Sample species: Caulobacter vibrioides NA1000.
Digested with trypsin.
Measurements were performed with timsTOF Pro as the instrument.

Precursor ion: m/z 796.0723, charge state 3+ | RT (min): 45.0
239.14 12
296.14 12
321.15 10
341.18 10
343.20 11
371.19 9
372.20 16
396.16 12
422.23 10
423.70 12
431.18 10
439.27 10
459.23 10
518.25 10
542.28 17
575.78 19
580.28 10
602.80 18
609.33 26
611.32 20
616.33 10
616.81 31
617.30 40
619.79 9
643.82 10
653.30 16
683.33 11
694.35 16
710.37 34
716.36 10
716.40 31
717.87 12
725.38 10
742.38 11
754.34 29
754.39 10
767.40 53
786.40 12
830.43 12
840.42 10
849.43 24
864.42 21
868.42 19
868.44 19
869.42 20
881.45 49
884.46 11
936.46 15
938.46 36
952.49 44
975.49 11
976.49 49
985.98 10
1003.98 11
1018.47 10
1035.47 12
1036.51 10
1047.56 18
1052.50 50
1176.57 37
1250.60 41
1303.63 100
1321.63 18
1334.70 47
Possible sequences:
  (pyro)-QGKEDNVLANPTALANGTLSAYR	0.90
Mods: cyclisation to pyroglutamate on the N-terminus
Molecular formula: C102H164N30O36
Precursor error: +1.1 ppm
Protein match: TonB-dependent receptor (CCNA_03023, A0A0H3CAJ6)
Protein's organism: Caulobacter vibrioides
Precursor neutral mass: 2385.195 Da
Peak annotations:
239.14 12 unknown
296.14 12 unknown
321.15 10 y2-NH3
341.18 10 unknown
343.20 11 unknown
371.19 9 unknown
372.20 16 unknown
396.16 12 unknown
422.23 10 unknown
423.70 12 unknown
431.18 10 unknown
439.27 10 unknown
459.23 10 unknown
518.25 10 unknown
542.28 17 unknown
575.78 19 unknown
580.28 10 unknown
602.80 18 unknown
609.33 26 y5
611.32 20 unknown
616.33 10 unknown
616.81 31 unknown
617.30 40 unknown
619.79 9 unknown
643.82 10 unknown
653.30 16 unknown
683.33 11 unknown
694.35 16 unknown
710.37 34 y6
716.36 10 y14-NH3(2+)
716.40 31 unknown
717.87 12 unknown
725.38 10 unknown
742.38 11 unknown
754.34 29 b7
754.39 10 unknown
767.40 53 y7
786.40 12 unknown
830.43 12 unknown
840.42 10 unknown
849.43 24 unknown
864.42 21 y8-NH3
868.42 19 unknown
868.44 19 unknown
869.42 20 unknown
881.45 49 y8
884.46 11 unknown
936.46 15 unknown
938.46 36 b9
952.49 44 y9
975.49 11 unknown
976.49 49 unknown
985.98 10 unknown
1003.98 11 unknown
1018.47 10 unknown
1035.47 12 b10-NH3
1036.51 10 y20-H2O(2+)
1047.56 18 y10-H2O
1052.50 50 b10
1176.57 37 unknown
1250.60 41 b12
1303.63 100 b13-H2O
1321.63 18 b13
1334.70 47 y13